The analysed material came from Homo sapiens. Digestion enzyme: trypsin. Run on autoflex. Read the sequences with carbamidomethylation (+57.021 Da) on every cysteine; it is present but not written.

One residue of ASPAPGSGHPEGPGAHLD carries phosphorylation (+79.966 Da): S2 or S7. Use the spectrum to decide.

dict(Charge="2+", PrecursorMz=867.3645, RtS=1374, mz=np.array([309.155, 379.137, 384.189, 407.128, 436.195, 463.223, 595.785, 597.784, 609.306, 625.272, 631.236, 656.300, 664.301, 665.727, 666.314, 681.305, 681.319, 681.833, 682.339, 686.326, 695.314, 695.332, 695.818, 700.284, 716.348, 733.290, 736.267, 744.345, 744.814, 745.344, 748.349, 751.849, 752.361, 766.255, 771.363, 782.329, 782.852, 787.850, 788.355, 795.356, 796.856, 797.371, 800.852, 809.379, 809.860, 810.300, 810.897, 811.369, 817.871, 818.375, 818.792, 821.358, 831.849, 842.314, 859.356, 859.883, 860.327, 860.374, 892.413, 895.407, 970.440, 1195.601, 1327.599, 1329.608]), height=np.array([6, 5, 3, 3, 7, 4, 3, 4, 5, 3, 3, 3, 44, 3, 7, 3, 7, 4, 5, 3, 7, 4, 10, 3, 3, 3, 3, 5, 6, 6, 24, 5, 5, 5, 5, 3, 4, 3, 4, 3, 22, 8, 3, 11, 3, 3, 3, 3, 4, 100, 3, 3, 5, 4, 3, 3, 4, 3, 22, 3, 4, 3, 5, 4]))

Site: S2. Peptide: AS[+79.9663]PAPGSGHPEGPGAHLD. For y14^2 at 664.301, y16^2 at 748.349 and y14 at 1327.599, S2 gives a match and placement on S7 gives none.

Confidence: 0.99
Ion assignments: {"precursor-H3PO4^2": 818.38, "y14^2": 664.30, "y16^2": 748.35, "y9": 892.41, "b16-H3PO4^2 iso1": 695.82, "y7": 666.31, "int(PGSGH)": 436.20, "b16-H3PO4^2": 695.31, "b4-H3PO4": 309.16, "y14": 1327.60, "b17-H3PO4^2": 751.85, "a4": 379.14, "b9-H3PO4": 744.35, "y6": 609.31, "y17^2": 831.85, "b9": 842.31, "b11-H3PO4": 970.44, "b6-H3PO4": 463.22, "y17-H3PO4^2": 782.85, "b17^2": 800.85, "y8": 795.36, "y3": 384.19, "b4": 407.13}